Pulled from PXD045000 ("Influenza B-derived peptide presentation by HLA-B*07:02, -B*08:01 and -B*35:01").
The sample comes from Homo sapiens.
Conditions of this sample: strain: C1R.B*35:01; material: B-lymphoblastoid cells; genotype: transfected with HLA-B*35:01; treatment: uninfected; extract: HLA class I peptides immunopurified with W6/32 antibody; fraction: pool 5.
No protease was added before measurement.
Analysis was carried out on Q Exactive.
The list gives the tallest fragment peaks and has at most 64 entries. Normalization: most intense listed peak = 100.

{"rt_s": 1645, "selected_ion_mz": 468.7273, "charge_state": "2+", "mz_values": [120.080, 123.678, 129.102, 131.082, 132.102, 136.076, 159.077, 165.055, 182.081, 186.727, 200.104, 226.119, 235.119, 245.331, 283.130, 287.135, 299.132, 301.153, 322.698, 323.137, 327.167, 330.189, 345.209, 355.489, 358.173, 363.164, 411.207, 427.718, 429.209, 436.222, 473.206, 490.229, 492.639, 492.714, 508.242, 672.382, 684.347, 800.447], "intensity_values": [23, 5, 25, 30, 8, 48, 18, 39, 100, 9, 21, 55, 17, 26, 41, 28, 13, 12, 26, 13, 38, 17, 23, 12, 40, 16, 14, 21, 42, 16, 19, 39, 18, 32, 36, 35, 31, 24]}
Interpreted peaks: [(182.081, "y1"), (226.119, "internal PQ"), (136.076, "immonium Y"), (429.209, "b5"), (283.130, "y2"), (358.173, "b4"), (490.229, "y4-H2O"), (327.167, "internal PQT"), (508.242, "y4"), (131.082, "a2"), (287.135, "b3"), (200.104, "internal AQ"), (159.077, "b2")]
Candidates, best first:
1. SAQAAPQTY (prob. 0.99)
Modifications: none; Theoretical neutral mass: 935.4349 Da; Organism: Homo sapiens; Measured neutral mass: 935.440 Da; Order taken from the database: S1-A2, P6-Q7